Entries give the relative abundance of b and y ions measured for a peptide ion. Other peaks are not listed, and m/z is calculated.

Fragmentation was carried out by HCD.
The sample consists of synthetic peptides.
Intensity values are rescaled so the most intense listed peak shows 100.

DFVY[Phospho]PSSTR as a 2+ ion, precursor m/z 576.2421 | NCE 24
547.283, 100 <y5>;
445.194, 77 <y7++>;
790.313, 68 <y6>;
263.103, 49 <b2>;
889.382, 35 <y7>;
362.171, 26 <b3>;
605.201, 23 <b4>;
518.729, 9 <y8++>;
395.660, 2 <y6++>;
450.231, 2 <y4>;
175.119, 1 <y1>

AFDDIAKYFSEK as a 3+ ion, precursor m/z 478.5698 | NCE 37
872.451, 100 <y7>;
673.319, 93 <y5>;
510.256, 67 <y4>;
363.187, 66 <y3>;
801.414, 56 <y6>;
147.113, 51 <y1>;
219.113, 24 <b2>;
608.298, 21 <y10++>;
276.155, 19 <y2>;
493.271, 16 <y8++>;
985.535, 14 <y8>;
550.785, 13 <y9++>;
436.729, 12 <y7++>;
401.211, 9 <y6++>;
1100.562, 9 <y9>;
449.167, 8 <b4>;
1215.589, 6 <y10>;
334.140, 5 <b3>;
562.251, 5 <b5>;
681.832, 4 <y11++>

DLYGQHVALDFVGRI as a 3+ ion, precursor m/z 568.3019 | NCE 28
737.894, 100 <y13++>;
656.362, 29 <y12++>;
229.118, 24 <b2>;
345.224, 19 <y3>;
706.388, 18 <y6>;
890.509, 17 <y8>;
444.293, 16 <y4>;
591.361, 16 <y5>;
563.822, 13 <y10++>;
884.426, 10 <b8>;
819.472, 9 <y7>;
989.578, 6 <y9>;
442.717, 5 <b8++>;
1112.537, 5 <b10>;
132.102, 4 <y1>;
392.182, 2 <b3>;
627.851, 2 <y11++>;
813.389, 2 <b7>;
997.510, 2 <b9>;
1126.637, 2 <y10>;
222.650, 1 <y4++>;
714.321, 1 <b6>;
1259.605, 1 <b11>

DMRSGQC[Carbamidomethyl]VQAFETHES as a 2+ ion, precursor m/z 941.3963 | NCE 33
372.151, 100 <y3>;
888.875, 60 <b15++>;
473.199, 56 <y4>;
1133.483, 50 <b10>;
1062.446, 38 <b9>;
1409.594, 34 <b12>;
883.883, 33 <y15++>;
934.387, 30 <b8>;
1510.641, 30 <b13>;
531.726, 29 <b9++>;
824.354, 26 <b14++>;
567.245, 24 <b10++>;
1280.551, 24 <b11>;
820.347, 22 <y7>;
749.310, 19 <y6>;
602.242, 18 <y5>;
467.697, 14 <b8++>;
835.319, 14 <b7>

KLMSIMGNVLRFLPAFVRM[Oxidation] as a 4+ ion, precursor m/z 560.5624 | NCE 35
568.291, 100 <y4>;
695.888, 86 <b12++>;
736.381, 82 <y6>;
573.343, 74 <b5>;
622.354, 69 <b11++>;
368.694, 67 <y6++>;
639.328, 62 <y5>;
421.223, 49 <y3>;
752.431, 49 <b13++>;
768.429, 47 <y13++>;
633.363, 28 <y10++>;
682.897, 24 <y11++>;
166.053, 21 <y1>;
322.154, 19 <y2>;
460.259, 17 <b4>;
739.919, 17 <y12++>;
284.649, 16 <y4++>;
704.383, 16 <b6>;
833.950, 14 <y14++>;
836.475, 13 <b15++>;
242.186, 12 <b2>;
875.448, 12 <b8>;
373.227, 11 <b3>;
761.405, 11 <b7>;
415.239, 7 <b11+++>;
800.957, 5 <b14++>;
576.821, 4 <y9++>;
211.115, 3 <y3++>;
381.206, 3 <b7++>

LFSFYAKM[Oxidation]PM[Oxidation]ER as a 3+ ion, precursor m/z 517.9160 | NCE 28
646.294, 100 <y10++>;
719.828, 28 <y11++>;
529.244, 27 <y8++>;
261.160, 19 <b2>;
548.250, 18 <y4>;
602.778, 17 <y9++>;
447.712, 12 <y7++>;
695.285, 11 <y5>;
823.380, 7 <y6>;
894.417, 6 <y7>;
348.192, 5 <b3>;
412.194, 5 <y6++>;
175.119, 2 <y1>;
1057.480, 2 <y8>;
451.197, 1 <y3>

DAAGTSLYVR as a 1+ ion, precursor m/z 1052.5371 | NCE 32
937.510, 100 <y9>;
175.119, 30 <y1>;
779.357, 8 <b8>;
437.251, 7 <y3>;
616.294, 7 <b7>;
416.178, 6 <b5>;
550.335, 6 <y4>;
503.210, 5 <b6>;
187.071, 4 <b2>;
795.436, 4 <y7>;
315.130, 3 <b4>